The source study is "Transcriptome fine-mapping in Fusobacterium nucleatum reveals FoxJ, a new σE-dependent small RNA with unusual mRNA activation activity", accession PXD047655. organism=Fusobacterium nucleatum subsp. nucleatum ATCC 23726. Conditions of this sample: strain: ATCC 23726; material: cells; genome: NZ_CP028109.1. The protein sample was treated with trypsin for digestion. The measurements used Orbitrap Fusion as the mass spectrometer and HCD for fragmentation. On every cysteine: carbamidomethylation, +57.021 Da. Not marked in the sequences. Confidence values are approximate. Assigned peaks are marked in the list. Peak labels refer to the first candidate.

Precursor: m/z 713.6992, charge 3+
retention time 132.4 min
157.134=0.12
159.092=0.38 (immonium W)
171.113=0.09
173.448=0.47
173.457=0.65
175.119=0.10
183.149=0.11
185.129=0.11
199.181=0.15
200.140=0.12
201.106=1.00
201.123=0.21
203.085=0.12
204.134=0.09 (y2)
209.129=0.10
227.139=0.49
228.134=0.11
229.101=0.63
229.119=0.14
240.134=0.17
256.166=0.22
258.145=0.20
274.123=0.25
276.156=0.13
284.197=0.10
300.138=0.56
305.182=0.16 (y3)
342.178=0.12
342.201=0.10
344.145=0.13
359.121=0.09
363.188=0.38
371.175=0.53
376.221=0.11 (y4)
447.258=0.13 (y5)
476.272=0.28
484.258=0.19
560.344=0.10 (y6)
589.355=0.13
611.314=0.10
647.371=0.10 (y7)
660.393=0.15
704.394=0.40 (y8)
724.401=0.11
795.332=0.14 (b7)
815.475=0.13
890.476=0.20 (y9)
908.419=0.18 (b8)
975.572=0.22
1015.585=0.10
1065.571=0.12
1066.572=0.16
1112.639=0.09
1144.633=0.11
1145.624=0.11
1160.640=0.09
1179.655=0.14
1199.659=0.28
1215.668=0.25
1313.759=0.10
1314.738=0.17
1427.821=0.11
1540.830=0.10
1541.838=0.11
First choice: FPNADSYIVELWGSLAATGK, 99%
Modified residues: none
Molecular formula: C99H147N23O30
Theoretical neutral mass: 2138.0684 Da
Share of listed intensity explained: 15%
Backbone bonds with an ion: 10 of 19
Protein match: L-serine ammonia-lyase (sdaA, D5RCJ4)
Location: 33-52
Taxon: Fusobacterium nucleatum
Measured neutral mass: 2138.076 Da